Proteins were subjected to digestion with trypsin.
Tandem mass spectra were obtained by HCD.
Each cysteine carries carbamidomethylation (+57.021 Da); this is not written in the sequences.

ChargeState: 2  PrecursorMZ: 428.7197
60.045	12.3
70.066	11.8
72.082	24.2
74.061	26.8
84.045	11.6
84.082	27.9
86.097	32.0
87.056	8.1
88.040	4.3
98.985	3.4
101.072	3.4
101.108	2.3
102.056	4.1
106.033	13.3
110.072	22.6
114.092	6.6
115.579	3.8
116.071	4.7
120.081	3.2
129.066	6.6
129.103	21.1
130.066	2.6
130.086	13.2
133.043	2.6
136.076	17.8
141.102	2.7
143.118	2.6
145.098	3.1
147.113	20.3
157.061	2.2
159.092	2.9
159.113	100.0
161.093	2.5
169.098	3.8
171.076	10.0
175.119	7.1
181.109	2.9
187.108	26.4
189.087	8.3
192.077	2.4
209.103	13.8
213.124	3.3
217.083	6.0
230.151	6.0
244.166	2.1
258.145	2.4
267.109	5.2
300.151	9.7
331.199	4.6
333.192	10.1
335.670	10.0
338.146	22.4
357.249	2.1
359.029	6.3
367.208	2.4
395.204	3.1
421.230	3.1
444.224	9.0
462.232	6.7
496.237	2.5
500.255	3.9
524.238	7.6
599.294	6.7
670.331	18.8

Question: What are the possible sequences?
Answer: SVAHEWK
How sure: 99%

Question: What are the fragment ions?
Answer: 60.045 a1, 72.082 imm(V), 84.045 imm(E-H2O), 84.082 imm(K-NH3), 101.108 imm(K), 102.056 imm(E), 110.072 imm(H), 129.103 y1-H2O, 130.086 y1-NH3, 147.113 y1, 159.092 imm(W), 159.113 a2, 169.098 b2-H2O, 181.109 int AH-CO, 187.108 b2, 209.103 int AH, 230.151 a3, 258.145 b3, 267.109 int HE, 300.151 y4(2+), 333.192 y2, 335.670 y5(2+), 338.146 int AHE, 367.208 a4, 395.204 b4, 444.224 y3-H2O, 462.232 y3, 599.294 y4, 670.331 y5